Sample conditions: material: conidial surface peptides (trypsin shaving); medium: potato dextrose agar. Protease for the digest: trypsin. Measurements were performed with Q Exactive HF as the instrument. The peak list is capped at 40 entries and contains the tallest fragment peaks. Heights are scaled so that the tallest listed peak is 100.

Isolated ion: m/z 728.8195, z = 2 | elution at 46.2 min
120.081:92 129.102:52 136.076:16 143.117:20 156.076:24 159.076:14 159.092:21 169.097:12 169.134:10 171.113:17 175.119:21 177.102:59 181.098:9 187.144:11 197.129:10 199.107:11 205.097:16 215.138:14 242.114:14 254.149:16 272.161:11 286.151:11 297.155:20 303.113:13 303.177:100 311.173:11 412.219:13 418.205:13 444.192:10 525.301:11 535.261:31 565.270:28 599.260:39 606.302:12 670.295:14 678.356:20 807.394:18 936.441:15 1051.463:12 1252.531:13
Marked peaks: 175.119 = y1 +R, 303.177 = y2 +Q, 418.205 = y3 +D, 565.270 = y4 +F, 678.356 = y5 +L, 807.394 = y6 +E, 936.441 = y7 +E, 1051.463 = y8 +D, 1252.531 = y10 +SN, 205.097 = b2 +GF, 286.151 = y2-NH3, 177.102 = a2, 120.081 = imm(F)
Call: GFSNDEELFDQR - 0.99
Monoisotopic mass: 1455.6266 Da | Mass error: -1.5 ppm | Intensity explained: 48% | Cleavages seen: 9 of 11 | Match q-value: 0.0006 | Order not fixed by the main ion series: G1-F2, S3-N4